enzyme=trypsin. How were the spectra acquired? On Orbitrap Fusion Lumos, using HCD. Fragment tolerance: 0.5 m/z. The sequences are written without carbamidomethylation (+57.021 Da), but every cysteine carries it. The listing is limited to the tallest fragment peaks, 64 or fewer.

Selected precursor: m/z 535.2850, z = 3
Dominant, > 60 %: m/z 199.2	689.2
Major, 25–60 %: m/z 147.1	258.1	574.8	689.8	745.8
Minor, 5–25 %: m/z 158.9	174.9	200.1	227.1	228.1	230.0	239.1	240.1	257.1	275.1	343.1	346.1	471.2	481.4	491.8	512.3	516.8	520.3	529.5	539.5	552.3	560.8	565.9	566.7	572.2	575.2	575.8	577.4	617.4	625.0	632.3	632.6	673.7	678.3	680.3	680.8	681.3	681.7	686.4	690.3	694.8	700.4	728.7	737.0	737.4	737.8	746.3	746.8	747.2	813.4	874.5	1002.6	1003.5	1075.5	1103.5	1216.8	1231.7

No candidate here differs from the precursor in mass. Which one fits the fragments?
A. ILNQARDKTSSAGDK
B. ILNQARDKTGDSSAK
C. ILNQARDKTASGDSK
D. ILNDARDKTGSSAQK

D

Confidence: 0.99
Marked peaks: y(1) at 147.1, a(2) at 199.2, b(2) at 227.1, y(2)-H2O at 257.1, y(2)-NH3 at 258.1, y(2) at 275.1, y(3) at 346.1, y(5) at 520.3, y(10)(2+) at 539.5, y(11)-H2O(2+) at 565.9, y(11)(2+) at 574.8, b(11)-H2O(2+) or y(6) at 577.4, y(12)(2+) at 632.3, y(7) at 678.3, y(13)-H2O(2+) at 680.3, y(13)(2+) at 689.2, y(14)-H2O(2+) at 737.0, y(14)(2+) at 745.8